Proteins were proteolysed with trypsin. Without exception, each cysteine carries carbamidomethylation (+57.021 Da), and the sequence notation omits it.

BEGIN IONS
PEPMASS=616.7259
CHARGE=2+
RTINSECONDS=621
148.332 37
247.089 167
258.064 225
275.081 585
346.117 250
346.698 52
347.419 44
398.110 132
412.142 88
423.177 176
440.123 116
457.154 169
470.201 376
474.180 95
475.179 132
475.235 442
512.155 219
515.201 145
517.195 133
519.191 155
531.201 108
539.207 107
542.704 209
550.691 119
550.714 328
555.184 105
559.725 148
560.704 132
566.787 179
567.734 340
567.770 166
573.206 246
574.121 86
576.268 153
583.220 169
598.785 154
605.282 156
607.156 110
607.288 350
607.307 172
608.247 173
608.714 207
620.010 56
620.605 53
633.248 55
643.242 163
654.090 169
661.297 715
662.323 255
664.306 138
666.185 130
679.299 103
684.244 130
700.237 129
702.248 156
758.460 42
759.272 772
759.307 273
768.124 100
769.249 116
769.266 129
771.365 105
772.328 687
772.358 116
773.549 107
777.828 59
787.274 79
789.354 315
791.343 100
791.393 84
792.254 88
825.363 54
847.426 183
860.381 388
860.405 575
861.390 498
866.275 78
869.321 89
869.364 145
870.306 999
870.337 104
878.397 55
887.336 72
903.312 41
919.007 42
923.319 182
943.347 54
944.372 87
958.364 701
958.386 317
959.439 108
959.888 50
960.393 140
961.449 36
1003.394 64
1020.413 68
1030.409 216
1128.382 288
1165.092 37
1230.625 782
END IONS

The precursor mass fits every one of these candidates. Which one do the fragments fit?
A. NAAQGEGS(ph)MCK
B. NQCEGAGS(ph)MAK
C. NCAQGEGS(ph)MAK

Answer: C (NCAQGEGS(ph)MAK).

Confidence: 99%
Matched peaks: 247.089 a2+; 275.081 b2+; 346.117 b3+; 457.154 b4-NH3+; 474.180 b4+; 475.235 y5-H3PO4+; 531.201 b5+; 550.691 y10-H2O++; 567.734 p-H3PO4++; 573.206 y5+; 661.297 y7-H3PO4+; 684.244 y6-H2O+; 700.237 b7-NH3+; 702.248 y6+; 759.272 y7+; 789.354 y8-H3PO4+; 860.381 y9-H3PO4+; 869.321 y8-H2O+; 870.306 y8-NH3+; 887.336 y8+; 958.364 y9+; 1020.413 y10-H3PO4+